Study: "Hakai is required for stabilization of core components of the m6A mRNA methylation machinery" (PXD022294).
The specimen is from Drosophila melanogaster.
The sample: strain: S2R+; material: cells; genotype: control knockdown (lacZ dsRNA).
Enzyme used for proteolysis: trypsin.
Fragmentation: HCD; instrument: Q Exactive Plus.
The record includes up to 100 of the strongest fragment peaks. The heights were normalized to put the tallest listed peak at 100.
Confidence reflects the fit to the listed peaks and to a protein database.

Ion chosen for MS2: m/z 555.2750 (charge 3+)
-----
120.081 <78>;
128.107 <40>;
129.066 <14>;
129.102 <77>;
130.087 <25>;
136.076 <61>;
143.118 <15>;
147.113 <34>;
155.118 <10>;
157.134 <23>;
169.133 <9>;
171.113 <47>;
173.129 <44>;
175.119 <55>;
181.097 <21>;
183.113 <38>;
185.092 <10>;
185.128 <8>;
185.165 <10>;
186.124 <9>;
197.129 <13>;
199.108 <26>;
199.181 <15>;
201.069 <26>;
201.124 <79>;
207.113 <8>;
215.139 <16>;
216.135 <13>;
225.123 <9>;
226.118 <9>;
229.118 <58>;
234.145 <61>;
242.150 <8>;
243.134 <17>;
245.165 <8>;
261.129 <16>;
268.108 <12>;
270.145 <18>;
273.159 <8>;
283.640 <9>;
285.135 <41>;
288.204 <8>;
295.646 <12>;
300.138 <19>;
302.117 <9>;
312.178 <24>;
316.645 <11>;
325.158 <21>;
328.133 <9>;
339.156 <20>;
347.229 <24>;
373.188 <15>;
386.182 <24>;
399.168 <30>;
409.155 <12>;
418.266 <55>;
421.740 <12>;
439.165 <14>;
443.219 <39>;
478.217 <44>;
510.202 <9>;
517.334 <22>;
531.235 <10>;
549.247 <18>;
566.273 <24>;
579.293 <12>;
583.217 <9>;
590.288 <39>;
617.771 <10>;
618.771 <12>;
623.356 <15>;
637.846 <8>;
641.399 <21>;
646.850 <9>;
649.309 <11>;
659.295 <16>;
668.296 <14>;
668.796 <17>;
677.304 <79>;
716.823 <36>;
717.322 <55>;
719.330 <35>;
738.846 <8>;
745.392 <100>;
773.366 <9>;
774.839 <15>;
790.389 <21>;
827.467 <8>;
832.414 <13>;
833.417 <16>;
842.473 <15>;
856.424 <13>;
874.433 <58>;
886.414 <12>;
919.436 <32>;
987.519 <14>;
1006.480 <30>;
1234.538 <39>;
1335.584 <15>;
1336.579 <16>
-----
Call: FHTYQLEC(+125.05)VALSK
Confidence: 99%
Modifications: N-ethylmaleimide on C8
Chemical formula: C76H114N18O22S
Theoretical neutral mass: 1662.8076 Da
Intensity explained: 42%
Bond coverage: 11 of 12
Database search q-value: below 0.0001
Protein match: Midasin (Dmel\CG13185, A8DYB0)
Position in protein: 91-103
Precursor neutral mass: 1662.803 Da
Order taken from the database: F1-H2
Ions assigned: immonium F (120.081) | y(1)-H2O (129.102) | y(1)-NH3 (130.087) | immonium Y (136.076) | y(1) (147.113) | y(4)-NH3 2+ (201.124) | y(2)-H2O (216.135) | y(2) (234.145) | b(2) (285.135) | b(5) 2+ (339.156) | y(3) (347.229) | b(3) (386.182) | int C(+125.05)VA (399.168) | y(4) (418.266) | y(5) (517.334) | b(4)-H2O (531.235) | b(4) (549.247) | a(5) (649.309) | b(10) 2+ (659.295) | b(5) (677.304) | y(6) (745.392) | b(6)-NH3 (773.366) | b(6) (790.389) | y(7)-H2O (856.424) | y(7) (874.433) | b(7) (919.436) | y(8) (987.519)
Probable co-eluting peptide: IDPTC(+125.05)SSLEFMHR (3+), giving y(1) (175.119) | b(2) (229.118) | y(2) (312.178) | y(3) (443.219) | y(4) (590.288) | y(5) (719.330) | y(6) (832.414) | y(8) (1006.480) | y(9) (1234.538) | y(10) (1335.584)